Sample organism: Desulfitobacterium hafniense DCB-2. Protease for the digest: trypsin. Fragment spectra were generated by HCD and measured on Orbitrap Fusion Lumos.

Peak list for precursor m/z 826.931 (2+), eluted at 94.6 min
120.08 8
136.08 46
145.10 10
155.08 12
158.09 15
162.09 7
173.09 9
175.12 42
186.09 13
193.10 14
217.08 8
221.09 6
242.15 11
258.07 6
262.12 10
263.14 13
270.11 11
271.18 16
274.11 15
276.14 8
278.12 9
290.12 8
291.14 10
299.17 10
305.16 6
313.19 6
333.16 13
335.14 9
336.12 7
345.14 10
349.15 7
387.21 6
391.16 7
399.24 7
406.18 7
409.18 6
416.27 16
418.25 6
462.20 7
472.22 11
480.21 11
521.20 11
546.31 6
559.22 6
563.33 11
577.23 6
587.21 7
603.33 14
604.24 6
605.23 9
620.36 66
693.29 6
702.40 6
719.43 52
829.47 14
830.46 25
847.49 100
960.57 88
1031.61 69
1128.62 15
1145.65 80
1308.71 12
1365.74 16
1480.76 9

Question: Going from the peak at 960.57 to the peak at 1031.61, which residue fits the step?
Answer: The difference is 71.04, which corresponds to alanine (A), residue mass 71.04.

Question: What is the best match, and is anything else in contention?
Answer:
1. ATDGYNAIQVGFGALR, probability 99%

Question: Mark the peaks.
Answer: 120.08 imm. F, 136.08 imm. Y, 145.10 a(2), 155.08 b(2)-H2O, 158.09 y(1)-NH3, 173.09 b(2), 175.12 y(1), 186.09 internal NA, 193.10 internal GY-CO, 217.08 internal TD, 221.09 internal GY, 242.15 internal IQ, 262.12 internal GFG, 270.11 b(3)-H2O, 271.18 y(2)-NH3, 274.11 internal TDG, 276.14 internal FGA, 278.12 internal YN, 299.17 internal NAI, 313.19 internal AIQ, 333.16 internal GFGA, 335.14 internal GYN, 336.12 internal DGY, 345.14 b(4), 349.15 internal YNA, 399.24 y(4)-NH3, 406.18 internal GYNA, 416.27 y(4), 546.31 y(5)-NH3, 563.33 y(5), 603.33 y(6)-NH3, 604.24 b(6)-H2O, 605.23 b(6)-NH3, 620.36 y(6), 693.29 b(7), 702.40 y(7)-NH3, 719.43 y(7), 830.46 y(8)-NH3, 847.49 y(8), 960.57 y(9), 1031.61 y(10), 1128.62 y(11)-NH3, 1145.65 y(11), 1308.71 y(12), 1365.74 y(13), 1480.76 y(14)

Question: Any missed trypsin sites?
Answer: No missed sites.

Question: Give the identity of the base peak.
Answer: The ion at m/z 847.49 is y(8), corresponding to the last 8 residues (QVGFGALR), charge 1+.

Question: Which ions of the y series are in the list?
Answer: y1, y4, y5, y6, y7, y8, y9, y10, y11, y12, y13 and y14.